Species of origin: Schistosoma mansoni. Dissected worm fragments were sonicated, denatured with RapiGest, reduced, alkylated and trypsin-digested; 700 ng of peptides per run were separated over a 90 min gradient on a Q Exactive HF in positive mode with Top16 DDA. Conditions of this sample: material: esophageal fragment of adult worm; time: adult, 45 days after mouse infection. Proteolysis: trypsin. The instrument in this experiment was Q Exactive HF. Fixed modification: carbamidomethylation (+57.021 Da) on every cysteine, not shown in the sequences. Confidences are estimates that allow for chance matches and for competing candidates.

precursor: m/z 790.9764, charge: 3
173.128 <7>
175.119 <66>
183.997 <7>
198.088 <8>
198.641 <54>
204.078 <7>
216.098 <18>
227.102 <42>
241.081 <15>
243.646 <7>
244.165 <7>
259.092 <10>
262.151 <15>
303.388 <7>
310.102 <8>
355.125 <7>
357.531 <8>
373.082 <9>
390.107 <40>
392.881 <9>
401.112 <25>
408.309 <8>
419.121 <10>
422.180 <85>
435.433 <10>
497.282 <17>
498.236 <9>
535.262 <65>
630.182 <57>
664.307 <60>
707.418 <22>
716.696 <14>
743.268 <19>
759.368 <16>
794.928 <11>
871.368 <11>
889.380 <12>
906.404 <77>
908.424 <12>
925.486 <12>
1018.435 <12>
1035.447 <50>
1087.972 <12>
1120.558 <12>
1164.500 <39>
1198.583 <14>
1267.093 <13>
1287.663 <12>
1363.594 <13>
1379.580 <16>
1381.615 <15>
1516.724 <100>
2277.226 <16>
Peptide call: EECNDLCASQEENQEICSR, secure, 99%
Precursor error: -3.6 ppm
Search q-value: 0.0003
Stretches of unproven order: N4-A8, S9-Q10, N13-Q14
Peaks accounted for:
175.119: y1
198.088: internal SQ-H2O
216.098: internal SQ
241.081: b2-H2O
259.092: b2
262.151: y2
390.107: internal CND
401.112: b3-H2O
419.121: b3
422.180: y3
535.262: y4
630.182: b5-H2O
664.307: y5
743.268: b6-H2O
889.380: y7-NH3
906.404: y7
1018.435: y8-NH3
1035.447: y8
1164.500: y9
1379.580: y11